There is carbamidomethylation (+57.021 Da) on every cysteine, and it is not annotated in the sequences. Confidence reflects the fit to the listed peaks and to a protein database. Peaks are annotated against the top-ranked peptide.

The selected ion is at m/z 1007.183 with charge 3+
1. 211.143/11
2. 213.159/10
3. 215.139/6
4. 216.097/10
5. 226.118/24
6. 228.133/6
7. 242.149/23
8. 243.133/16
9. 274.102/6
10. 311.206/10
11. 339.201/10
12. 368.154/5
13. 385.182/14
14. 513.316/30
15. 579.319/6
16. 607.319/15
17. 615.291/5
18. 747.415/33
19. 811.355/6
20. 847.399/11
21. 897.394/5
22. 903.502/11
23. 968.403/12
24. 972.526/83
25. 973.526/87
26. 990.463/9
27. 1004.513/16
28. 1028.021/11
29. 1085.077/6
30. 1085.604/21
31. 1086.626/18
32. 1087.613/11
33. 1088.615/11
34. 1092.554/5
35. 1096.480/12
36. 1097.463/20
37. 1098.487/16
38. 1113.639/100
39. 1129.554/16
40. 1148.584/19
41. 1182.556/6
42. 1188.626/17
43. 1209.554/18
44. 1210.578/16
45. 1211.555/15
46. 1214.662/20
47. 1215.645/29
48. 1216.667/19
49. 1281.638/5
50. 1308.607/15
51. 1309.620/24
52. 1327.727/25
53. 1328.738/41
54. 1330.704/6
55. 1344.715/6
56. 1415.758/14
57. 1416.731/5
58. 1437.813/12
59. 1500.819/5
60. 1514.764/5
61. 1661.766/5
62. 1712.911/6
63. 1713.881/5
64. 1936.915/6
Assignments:
- 747.415: y6
- 972.526: y8
- 1085.604: y9
- 1214.662: y10
- 1327.727: y11
- 897.394: b7
- 968.403: b8
- 1096.480: b9
- 1209.554: b10
- 1308.607: b11
- 339.201: int. LPQ
- 385.182: int. VGNN
- 973.526: y8 iso1
- 1309.620: b11 iso1
Assignment: MRETYESAQLVGNNVIELPQPLQYAR
P(correct): 90%
Chemical formula: C132H211N37O42S | Theoretical neutral mass: 3018.5233 Da | Share of listed intensity explained: 35% | Cleavages seen: 10 of 25 | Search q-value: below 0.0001 | Protein match: Plastid lipid-associated protein/fibrillin conserved domain-containing protein (PTTT1_LOCUS11711, A0A8J9S553) | Protein positions: 234-259 | Residues whose order the peaks leave open: M1-S7, G12-V15, P19-Q20, P21-R26

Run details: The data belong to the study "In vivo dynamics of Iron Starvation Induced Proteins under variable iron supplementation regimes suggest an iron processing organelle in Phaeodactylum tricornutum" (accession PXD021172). Origin (species): Phaeodactylum tricornutum. Sample details: material: cells. Digest: trypsin. Run on Q Exactive Plus.